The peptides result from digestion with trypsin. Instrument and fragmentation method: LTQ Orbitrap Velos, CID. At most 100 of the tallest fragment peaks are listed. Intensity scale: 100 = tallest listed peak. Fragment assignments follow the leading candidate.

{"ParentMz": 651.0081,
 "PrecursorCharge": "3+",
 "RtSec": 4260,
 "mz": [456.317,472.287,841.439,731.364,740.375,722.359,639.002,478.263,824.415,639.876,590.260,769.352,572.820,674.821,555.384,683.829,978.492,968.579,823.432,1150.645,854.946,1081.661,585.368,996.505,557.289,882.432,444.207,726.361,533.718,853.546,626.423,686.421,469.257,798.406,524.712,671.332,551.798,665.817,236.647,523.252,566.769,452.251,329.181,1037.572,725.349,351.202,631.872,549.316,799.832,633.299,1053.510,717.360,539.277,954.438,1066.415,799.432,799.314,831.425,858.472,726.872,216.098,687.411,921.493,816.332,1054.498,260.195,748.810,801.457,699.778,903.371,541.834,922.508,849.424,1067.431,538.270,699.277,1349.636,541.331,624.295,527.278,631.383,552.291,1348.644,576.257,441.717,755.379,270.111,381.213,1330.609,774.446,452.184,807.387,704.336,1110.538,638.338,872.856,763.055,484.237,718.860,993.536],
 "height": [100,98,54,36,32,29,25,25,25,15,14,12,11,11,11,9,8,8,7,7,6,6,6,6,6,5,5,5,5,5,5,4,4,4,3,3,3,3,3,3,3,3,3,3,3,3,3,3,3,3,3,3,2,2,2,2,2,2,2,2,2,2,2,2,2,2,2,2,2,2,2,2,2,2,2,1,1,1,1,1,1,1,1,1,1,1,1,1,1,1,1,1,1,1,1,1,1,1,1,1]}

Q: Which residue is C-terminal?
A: Arginine, i.e. R.

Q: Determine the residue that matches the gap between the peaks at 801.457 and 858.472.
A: The gap is 57.015, which matches glycine (G), residue mass 57.021.

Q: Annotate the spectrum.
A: y4^2 = 236.647, y9-H2O^2 = 469.257, y4 = 472.287, y9^2 = 478.263, internal PGDTI = 484.237, b9-H2O^2 = 538.270, y10^2 = 551.798, y5 = 585.368, b11-H2O^2 = 624.295, b11^2 = 633.299, b12-H2O^2 = 674.821, b12^2 = 683.829, y6 = 686.421, b13-H2O^2 = 731.364, b13^2 = 740.375, y14^2 = 798.406, y7 = 801.457, b7-H2O = 831.425, y8-NH3 = 841.439, b7 = 849.424, y15^2 = 854.946, y8 = 858.472, b8-H2O = 978.492, b8 = 996.505, b12-H2O = 1348.644, b12-NH3 = 1349.636

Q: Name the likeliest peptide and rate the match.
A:
1. ELLSKYDFPGDTIPVTR (99%)

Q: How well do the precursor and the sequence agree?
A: Calculated m/z: 651.0106; error: -3.8 ppm.